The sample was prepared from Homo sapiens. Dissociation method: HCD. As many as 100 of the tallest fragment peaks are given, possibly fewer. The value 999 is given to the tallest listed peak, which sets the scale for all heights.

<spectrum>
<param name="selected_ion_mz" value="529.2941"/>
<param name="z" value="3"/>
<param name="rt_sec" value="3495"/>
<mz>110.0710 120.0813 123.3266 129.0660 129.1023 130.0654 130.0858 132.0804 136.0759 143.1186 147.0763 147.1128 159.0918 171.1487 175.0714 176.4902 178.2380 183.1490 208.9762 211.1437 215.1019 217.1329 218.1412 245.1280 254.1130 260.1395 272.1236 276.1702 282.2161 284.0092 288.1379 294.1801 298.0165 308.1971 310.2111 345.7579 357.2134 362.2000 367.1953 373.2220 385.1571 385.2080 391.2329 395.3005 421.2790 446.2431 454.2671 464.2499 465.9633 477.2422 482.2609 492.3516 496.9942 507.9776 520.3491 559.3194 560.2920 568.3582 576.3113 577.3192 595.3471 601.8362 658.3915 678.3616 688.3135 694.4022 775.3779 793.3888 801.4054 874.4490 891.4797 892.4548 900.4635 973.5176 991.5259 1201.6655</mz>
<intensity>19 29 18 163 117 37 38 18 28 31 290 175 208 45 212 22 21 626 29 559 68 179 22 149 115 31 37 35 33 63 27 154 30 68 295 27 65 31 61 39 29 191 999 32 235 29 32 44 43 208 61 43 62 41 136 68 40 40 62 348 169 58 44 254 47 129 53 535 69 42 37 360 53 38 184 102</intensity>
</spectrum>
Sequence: SSPLPLVVN(+0.98)TWPFK
ID confidence: 0.99
Modifications: deamidation on N9; Precursor mass error: +3.3 ppm; Cleavages seen: 12 of 13; Protein match: N(4)-(beta-N-acetylglucosaminyl)-L-asparaginase (AGA, P20933); Location: 24-37; Protein's organism: Homo sapiens; Measured neutral mass: 1584.860 Da; Residues the ladder does not order: none
Fragment matches: F immonium (120.08), y1-H2O (129.10), y1-NH3 (130.09), a2 (147.08), y1 (147.11), W immonium (159.09), b2 (175.07), int PL-CO (183.15), int PL (211.14), int VN(+0.98) (215.10), int PF-CO (217.13), int PF (245.13), b3-H2O (254.11), b3 (272.12), y2-H2O (276.17), y2 (294.18), int PLP (308.20), int PLV (310.21), a4 (357.21), b4-H2O (367.20), y3-H2O (373.22), b4 (385.21), y3 (391.23), int PLPL (421.28), a5 (454.27), b5-H2O (464.25), b5 (482.26), int PLPLV (520.35), y4-NH3 (560.29), y4 (577.32), b6 (595.35), y5 (678.36), y6-H2O (775.38), y6 (793.39), y7-H2O (874.45), b9-NH3 (891.48), y7 (892.45), y8-H2O (973.52), y8 (991.53), y10 (1201.67)